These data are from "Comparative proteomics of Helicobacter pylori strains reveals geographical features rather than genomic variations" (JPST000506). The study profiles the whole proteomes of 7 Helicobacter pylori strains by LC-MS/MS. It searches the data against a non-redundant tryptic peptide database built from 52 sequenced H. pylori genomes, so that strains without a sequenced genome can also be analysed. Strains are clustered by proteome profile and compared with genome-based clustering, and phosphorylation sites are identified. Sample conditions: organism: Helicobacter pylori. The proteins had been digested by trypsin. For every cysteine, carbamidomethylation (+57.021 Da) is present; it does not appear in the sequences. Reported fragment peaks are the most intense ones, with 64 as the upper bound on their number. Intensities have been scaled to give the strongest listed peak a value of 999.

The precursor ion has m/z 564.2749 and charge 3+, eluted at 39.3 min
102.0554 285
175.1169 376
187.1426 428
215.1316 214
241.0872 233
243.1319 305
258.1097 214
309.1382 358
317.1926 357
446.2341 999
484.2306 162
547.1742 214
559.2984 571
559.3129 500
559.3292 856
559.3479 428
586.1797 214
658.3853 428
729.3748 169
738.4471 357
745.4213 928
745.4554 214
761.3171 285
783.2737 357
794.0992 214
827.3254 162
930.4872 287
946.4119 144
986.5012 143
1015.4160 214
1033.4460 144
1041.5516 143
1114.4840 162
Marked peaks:
175.12 → y1 +R
317.19 → y3 +AA
446.23 → y4 +E
559.31 → y5 +L
658.39 → y6 +V
745.42 → y7 +S
930.49 → y9 +GQ
761.32 → b6
946.41 → b8 +GQ
1033.45 → b9 +S
1041.55 → y10-H2O
1015.42 → b9-H2O
1114.48 → b10-H2O
187.14 → a2
243.13 → int(IE)
258.11 → int(QE)
102.06 → immonium E
Peptide: TIECQEGQSVLEAAR
Est. probability: 0.99
Elemental formula: C68H115N21O27S
Error: +2.2 ppm
Explained intensity: 56%
Residues the ladder does not order: T1-E6, G7-Q8